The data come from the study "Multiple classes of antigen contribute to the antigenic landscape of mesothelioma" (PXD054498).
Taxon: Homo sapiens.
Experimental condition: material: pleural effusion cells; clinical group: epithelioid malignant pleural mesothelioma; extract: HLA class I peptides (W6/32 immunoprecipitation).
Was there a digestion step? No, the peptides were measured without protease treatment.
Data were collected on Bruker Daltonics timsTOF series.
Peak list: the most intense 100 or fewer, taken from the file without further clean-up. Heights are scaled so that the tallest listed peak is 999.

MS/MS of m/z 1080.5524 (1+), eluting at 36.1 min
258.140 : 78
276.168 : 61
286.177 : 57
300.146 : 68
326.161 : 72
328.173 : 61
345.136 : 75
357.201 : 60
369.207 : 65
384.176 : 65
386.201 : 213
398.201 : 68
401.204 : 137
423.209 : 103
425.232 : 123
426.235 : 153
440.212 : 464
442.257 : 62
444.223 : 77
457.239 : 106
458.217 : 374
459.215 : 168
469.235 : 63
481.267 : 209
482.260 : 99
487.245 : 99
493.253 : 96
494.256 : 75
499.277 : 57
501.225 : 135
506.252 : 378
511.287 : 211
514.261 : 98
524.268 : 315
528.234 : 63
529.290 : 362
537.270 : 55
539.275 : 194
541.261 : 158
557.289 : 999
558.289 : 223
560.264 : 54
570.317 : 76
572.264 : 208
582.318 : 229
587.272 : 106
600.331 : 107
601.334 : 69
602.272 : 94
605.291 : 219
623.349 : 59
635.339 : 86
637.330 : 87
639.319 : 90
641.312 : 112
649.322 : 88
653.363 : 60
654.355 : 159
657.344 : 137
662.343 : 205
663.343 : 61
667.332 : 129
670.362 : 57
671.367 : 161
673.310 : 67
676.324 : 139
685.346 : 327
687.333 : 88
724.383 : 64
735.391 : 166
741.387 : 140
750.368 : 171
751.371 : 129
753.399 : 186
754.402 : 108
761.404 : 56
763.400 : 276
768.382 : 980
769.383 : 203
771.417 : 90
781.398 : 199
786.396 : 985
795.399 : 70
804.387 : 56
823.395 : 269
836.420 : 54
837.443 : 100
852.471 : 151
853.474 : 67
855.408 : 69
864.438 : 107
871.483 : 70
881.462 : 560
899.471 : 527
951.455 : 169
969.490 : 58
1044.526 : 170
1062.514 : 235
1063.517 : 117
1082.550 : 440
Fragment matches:
  524.27 y4
  623.35 y5 +V
  781.40 y7 +TG
  852.47 y8 +A
  300.15 b3 +DIA
  401.20 b4 +T
  458.22 b5 +G
  557.29 b6 +V
  685.35 b7 +Q
  786.40 b8 +T
  899.47 b9 +L
  506.25 y4-H2O
  662.34 y6-H2O
  763.40 y7-H2O
  440.21 b5-H2O
  539.28 b6-H2O
  667.33 b7-H2O
  768.38 b8-H2O
  881.46 b9-H2O
  529.29 a6
  657.34 a7
  871.48 a9
  1062.51 precursor-H2O
  258.14 internal TGV
  286.18 internal IAT
  386.20 internal TGVQ
  442.26 internal VQTL
  459.22 b5 iso1
  558.29 b6 iso1
  663.34 y6-H2O iso1
  769.38 b8-H2O iso1
  853.47 y8 iso1
  1063.52 precursor-H2O iso1
Peptide candidates:
1) DIATGVQTLY 99%
PTMs: none
Elemental formula: C48H77N11O17
Precursor mass error: -4.4 ppm
Bond coverage: 8 of 9
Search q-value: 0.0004
From protein: Antiviral innate immune response receptor RIG-I (RIGI, O95786)
Residues: 896-905
Taxon: Homo sapiens
Precursor neutral mass: 1079.545 Da
Order not fixed by the main ion series: D1-I2